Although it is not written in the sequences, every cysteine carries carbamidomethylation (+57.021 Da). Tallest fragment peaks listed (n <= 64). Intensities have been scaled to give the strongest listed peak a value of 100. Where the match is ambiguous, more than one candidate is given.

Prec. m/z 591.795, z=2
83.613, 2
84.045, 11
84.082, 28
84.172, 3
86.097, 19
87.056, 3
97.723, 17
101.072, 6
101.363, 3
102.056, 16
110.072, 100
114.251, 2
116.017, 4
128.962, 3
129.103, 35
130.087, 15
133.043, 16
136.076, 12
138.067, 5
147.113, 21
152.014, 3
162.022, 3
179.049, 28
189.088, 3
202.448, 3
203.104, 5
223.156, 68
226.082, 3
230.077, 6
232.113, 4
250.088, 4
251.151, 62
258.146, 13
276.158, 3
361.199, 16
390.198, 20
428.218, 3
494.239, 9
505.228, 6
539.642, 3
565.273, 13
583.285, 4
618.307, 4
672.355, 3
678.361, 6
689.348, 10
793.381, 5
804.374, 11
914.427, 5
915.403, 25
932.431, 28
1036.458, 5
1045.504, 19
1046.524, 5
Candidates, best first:
  HLQDAIDNEK, probability 0.99
Molecular formula: C49H79N15O19 | Bond coverage: 9 of 9 | Protein: ATP synthase subunit b (NEMVEDRAFT_v1g203782, A7RXX3) | Position in protein: 137-146 | Precursor neutral mass: 1181.575 Da
Peak annotations:
147.113 → y1
276.158 → y2
390.198 → y3
505.228 → y4
618.307 → y5
689.348 → y6
804.374 → y7
932.431 → y8
1045.504 → y9
251.151 → b2
494.239 → b4
565.273 → b5
678.361 → b6
793.381 → b7
1036.458 → b9
129.103 → y1-18
130.087 → y1-17
258.146 → y2-18
914.427 → y8-18
915.403 → y8-17
361.199 → b3-18
223.156 → a2
583.285 → p-17^2
230.077 → int DN
428.218 → int LQDA
84.045 → imm(E-18)
84.082 → imm(K-17)
86.097 → imm(L/I)
87.056 → imm(N)
101.072 → imm(Q)
102.056 → imm(E)
110.072 → imm(H)

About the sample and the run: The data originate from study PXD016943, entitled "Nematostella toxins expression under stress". Origin (species): Nematostella vectensis. Sample conditions: material: whole polyps (3 females pooled); strain: North Carolina population; treatment: control (20 °C, normal conditions). Digestion: trypsin. Mass spectrometer: Q Exactive. Fragmentation method: HCD.